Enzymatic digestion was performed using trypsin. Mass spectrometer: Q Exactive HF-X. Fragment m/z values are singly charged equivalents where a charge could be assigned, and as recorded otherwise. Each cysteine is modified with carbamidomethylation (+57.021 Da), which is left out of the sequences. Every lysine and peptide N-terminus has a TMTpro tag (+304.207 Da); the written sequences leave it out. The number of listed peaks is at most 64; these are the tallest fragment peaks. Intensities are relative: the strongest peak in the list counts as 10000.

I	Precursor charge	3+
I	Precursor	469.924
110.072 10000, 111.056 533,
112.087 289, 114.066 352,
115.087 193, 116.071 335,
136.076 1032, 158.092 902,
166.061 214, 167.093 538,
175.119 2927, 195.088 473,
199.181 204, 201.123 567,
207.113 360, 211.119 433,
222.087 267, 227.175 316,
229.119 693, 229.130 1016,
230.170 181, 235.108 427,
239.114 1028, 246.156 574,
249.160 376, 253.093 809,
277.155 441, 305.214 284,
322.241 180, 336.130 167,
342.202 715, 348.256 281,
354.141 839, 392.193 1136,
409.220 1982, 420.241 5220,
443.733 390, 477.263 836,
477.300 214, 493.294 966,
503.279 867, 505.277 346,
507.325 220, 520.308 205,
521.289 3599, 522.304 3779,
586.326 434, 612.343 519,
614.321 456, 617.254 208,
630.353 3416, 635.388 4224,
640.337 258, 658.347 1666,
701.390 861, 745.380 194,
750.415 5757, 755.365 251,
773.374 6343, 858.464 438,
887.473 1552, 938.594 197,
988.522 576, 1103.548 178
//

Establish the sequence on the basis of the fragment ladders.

Given a precursor m/z of 469.924 and a charge of 3+, the neutral mass equals 1406.750 Da.

y series read C-terminus first; origin at water plus a proton (19.018):
y1 175.119: +156.101 = R
y2 246.156: +71.037 = A
y3 409.220: +163.064 = Y
y4 522.304: +113.084 = L/I
y5 635.388: +113.084 = L/I
y6 750.415: +115.027 = D
y7 887.473: +137.058 = H
y8 988.522: +101.049 = T
From the final y ion to the full peptide (MH+): 419.24 = D with the terminal +304.21

Series: b; read from: N-terminus; start: a proton (1.007):
b1 420.241: +419.234 = D with the terminal +304.21
b2 521.289: +101.048 = T
b3 658.347: +137.058 = H
b4 773.374: +115.027 = D

Peptide match DTHDILYAR; calc. mass 1406.748 Da. The ladders do not distinguish L from I.

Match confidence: 99%
Fragment annotation: 110.072 [imm. H]; 112.087 [imm. R-NH3]; 136.076 [imm. Y]; 158.092 [y1-NH3]; 175.119 [y1]; 199.181 [int IL-CO]; 201.123 [int DI-CO]; 207.113 [int YA-CO]; 211.119 [int TH-CO]; 227.175 [int IL]; 229.119 [int DI]; 229.130 [y2-NH3]; 235.108 [int YA]; 239.114 [int TH]; 246.156 [y2]; 249.160 [int LY-CO]; 253.093 [int HD]; 277.155 [int LY]; 305.214 [whole tag]; 336.130 [int THD-H2O]; 342.202 [int DIL]; 354.141 [int THD]; 392.193 [y3-NH3]; 409.220 [y3]; 420.241 [b1]; 443.733 [b5^2]; 493.294 [a2]; 503.279 [b2-H2O]; 505.277 [y4-NH3]; 521.289 [b2]; 522.304 [y4]; 630.353 [a3]; 635.388 [y5]; 640.337 [b3-H2O]; 658.347 [b3]; 745.380 [a4]; 750.415 [y6]; 755.365 [b4-H2O]; 773.374 [b4]; 887.473 [y7]; 988.522 [y8]